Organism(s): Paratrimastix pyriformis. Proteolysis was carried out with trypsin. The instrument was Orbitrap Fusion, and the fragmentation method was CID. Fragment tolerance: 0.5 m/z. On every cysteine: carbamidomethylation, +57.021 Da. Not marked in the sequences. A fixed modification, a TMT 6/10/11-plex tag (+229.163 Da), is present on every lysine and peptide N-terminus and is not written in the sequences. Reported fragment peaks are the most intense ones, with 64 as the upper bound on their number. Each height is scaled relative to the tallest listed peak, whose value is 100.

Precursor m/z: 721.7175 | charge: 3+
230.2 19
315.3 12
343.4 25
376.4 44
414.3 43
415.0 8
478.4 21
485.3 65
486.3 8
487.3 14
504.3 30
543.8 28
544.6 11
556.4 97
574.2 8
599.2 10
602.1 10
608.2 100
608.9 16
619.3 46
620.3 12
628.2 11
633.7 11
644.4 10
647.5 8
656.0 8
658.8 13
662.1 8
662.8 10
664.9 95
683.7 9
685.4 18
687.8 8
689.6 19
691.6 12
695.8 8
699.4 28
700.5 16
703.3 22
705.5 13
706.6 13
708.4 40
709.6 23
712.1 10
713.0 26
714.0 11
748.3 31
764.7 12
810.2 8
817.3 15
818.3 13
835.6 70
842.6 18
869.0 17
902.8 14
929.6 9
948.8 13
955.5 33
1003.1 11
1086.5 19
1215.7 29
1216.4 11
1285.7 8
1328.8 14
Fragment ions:
376.4  y1+
504.3  y2+
619.3  y3+
748.3  y4+
835.6  y5+
948.8  y6+
414.3  b2+
842.6  b6+
955.5  b7+
478.4  b7++
1086.5  b8+
543.8  b8++
1215.7  b9+
608.2  b9++
1328.8  b10+
664.9  b10++
708.4  b11++
487.3  y2-NH3+
656.0  b10-H2O++
699.4  b11-H2O++
685.4  a5+
599.2  b4+ or b9-H2O++
620.3  y3+ M+1
Ranking:
1. ALQGNELMEISEDQK - 99%
Modifications: only the fixed ones
Bonds covered: 10 of 14
Observed mass: 2162.131 Da